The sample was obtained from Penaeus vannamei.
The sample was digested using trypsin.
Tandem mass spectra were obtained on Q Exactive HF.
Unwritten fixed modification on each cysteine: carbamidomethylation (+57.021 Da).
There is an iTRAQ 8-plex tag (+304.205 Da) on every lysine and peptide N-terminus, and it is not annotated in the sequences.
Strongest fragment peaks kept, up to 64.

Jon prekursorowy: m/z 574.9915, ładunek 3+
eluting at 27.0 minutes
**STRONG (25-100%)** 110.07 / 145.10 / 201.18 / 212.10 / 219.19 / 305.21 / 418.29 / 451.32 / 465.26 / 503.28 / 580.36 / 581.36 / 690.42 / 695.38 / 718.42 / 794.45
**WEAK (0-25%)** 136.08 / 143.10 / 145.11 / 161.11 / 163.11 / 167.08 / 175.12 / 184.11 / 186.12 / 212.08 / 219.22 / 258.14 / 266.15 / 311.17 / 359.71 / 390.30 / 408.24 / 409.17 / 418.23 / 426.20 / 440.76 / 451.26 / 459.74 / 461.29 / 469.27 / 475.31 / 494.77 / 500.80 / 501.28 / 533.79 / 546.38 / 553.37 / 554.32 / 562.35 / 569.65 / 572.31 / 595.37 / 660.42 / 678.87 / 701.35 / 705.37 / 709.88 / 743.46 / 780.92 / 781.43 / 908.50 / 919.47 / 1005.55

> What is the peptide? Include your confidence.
{"IYHPNVDEK": "very high"}

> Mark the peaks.
581.36 b(2), 418.29 b(1), 110.07 Imm-H, 212.10 internal PN, 718.42 b(3), 695.38 y(3), 451.32 y(1), 690.42 a(3), 580.36 y(2), 465.26 b(5)++, 503.28 y(6)++, 305.21 intact tag, 794.45 y(4), 359.71 b(3)++, 1005.55 y(6), 426.20 internal PNVD, 553.37 a(2), 908.50 y(5), 311.17 internal PNV, 184.11 internal PN-CO, 572.31 b(7)++, 562.35 y(2)-H2O, 136.08 Imm-Y, 390.30 a(1), 494.77 y(6)-NH3++, 408.24 b(4)++